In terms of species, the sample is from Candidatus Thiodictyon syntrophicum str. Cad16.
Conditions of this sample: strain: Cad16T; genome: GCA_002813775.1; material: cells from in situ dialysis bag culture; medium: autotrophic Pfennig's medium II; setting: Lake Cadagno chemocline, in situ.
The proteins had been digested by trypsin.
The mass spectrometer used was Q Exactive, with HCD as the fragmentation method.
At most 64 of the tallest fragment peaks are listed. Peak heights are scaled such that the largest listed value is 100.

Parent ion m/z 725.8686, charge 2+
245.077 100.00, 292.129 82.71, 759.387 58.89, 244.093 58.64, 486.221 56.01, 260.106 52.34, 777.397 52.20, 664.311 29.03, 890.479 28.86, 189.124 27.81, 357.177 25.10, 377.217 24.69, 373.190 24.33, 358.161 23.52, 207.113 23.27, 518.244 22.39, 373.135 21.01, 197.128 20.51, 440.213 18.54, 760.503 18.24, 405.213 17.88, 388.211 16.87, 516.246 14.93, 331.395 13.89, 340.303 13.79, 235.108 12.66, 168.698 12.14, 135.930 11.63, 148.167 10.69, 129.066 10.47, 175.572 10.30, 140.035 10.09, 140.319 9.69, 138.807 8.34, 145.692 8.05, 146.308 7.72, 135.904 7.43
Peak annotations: 245.08 [int. DE], 292.13 [b3], 759.39 [b7-18], 244.09 [int. GAD], 486.22 [y5-18], 260.11 [int. MQ], 777.40 [b7], 664.31 [b6], 890.48 [b8], 189.12 [y2], 357.18 [int. IGAD], 377.22 [a4], 373.19 [int. LMQ], 358.16 [int. DEL], 207.11 [a2], 518.24 [b5-18], 373.14 [int. GADE], 405.21 [b4], 235.11 [b2], 129.07 [int. GA]
Assignment: SFGLMQIIGADELG (confidence 99%)
PTMs: none | Molecular formula: C64H103N15O21S | Calculated mass: 1449.7174 Da | Mass error: +3.6 ppm | Protein: SCP-2 sterol transfer family protein (THSYN_06835, A0A2K8U521) | Taxon: Candidatus Thiodictyon | Precursor neutral mass: 1449.723 Da | Order not shown by the fragments: S1-F2, M5-Q6, G9-E12, L13-G14